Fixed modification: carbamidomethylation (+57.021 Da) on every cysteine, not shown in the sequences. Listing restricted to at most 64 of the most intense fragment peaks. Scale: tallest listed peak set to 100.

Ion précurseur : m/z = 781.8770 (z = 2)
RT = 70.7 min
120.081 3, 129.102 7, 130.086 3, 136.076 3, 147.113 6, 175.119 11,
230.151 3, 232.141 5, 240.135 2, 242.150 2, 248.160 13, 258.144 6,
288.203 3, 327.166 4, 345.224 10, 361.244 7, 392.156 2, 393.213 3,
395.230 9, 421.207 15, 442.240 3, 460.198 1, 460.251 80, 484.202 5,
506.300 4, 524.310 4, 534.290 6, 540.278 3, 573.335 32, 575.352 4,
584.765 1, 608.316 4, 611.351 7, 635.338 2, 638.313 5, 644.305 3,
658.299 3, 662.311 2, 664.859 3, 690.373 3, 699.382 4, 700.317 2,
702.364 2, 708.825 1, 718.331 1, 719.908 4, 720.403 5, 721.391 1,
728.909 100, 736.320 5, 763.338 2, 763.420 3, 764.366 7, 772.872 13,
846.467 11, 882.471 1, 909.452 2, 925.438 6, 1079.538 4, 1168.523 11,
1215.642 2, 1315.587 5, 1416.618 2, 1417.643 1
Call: [Gln->pyro-Glu]-QKEDAVRDQDFTK
Estimated confidence: 0.99
Next best: nothing close
Modifications: cyclisation to pyroglutamate on the N-terminus
Calculated monoisotopic mass: 1561.7372 Da
Precursor error: +1.4 ppm
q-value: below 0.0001
Measured neutral mass: 1561.739 Da
Residues the ladder does not order: Q1-K2, E3-D4, A5-D8, Q9-D10
Peak annotations: 120.081 (immonium F) | 129.102 (y1-H2O) | 130.086 (y1-NH3) | 147.113 (y1) | 230.151 (y2-H2O) | 240.135 (b2) | 248.160 (y2) | 395.230 (y3) | 442.240 (internal DAVR) | 484.202 (b4) | 540.278 (y9^2+) | 584.765 (b10^2+) | 638.313 (y5) | 658.299 (b11^2+) | 662.311 (y11^2+) | 708.825 (b12^2+) | 736.320 (y6-NH3) | 772.872 (parent-H2O^2+) | 925.438 (b8) | 1079.538 (y9) | 1168.523 (b10) | 1315.587 (b11)

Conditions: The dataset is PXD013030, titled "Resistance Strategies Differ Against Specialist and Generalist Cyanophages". Recorded for this sample: organism: Synechococcus; treatment: uninfected. Digestion: trypsin. Spectra were acquired by HCD fragmentation; the instrument was Q Exactive.